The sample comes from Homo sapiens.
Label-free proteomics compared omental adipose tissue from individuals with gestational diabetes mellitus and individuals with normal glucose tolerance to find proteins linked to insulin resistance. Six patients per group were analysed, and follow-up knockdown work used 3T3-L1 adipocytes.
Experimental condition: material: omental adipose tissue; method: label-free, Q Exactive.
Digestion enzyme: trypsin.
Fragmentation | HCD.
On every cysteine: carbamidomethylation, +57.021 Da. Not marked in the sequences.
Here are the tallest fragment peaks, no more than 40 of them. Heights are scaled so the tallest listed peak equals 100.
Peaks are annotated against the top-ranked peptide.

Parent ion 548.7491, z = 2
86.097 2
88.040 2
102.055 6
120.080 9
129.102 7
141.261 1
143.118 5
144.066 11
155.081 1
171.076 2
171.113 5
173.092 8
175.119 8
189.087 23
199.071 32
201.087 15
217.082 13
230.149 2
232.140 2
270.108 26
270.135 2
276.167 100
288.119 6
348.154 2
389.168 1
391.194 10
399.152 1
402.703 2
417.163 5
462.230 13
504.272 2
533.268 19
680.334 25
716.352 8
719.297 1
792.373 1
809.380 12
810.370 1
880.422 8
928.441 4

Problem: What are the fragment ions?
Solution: a1 88.040, Imm-E 102.055, Imm-F 120.080, int. TA-H2O 155.081, int. TA 173.092, y1 175.119, a2 189.087, b2-H2O 199.071, int. AE 201.087, b2 217.082, b3-H2O 270.108, y2 276.167, b3 288.119, int. AEF 348.154, a4 389.168, y3 391.194, b4-H2O 399.152, b4 417.163, y4 462.230, y5 533.268, y6 680.334, y7 809.380, y8 880.422

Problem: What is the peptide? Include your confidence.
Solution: DTAEFAAN[Deamidated]TR
Probability: 99%

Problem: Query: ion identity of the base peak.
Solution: The ion y2 accounts for m/z 276.167: the last 2 residues (TR), charge 1+.

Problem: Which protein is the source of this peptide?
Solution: Perilipin-1 (PLIN1, O60240), residues 159 to 168.

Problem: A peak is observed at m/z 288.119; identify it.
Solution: The ion b3 gives the peak at m/z 288.119; it corresponds to the first 3 residues (DTA), charge 1+.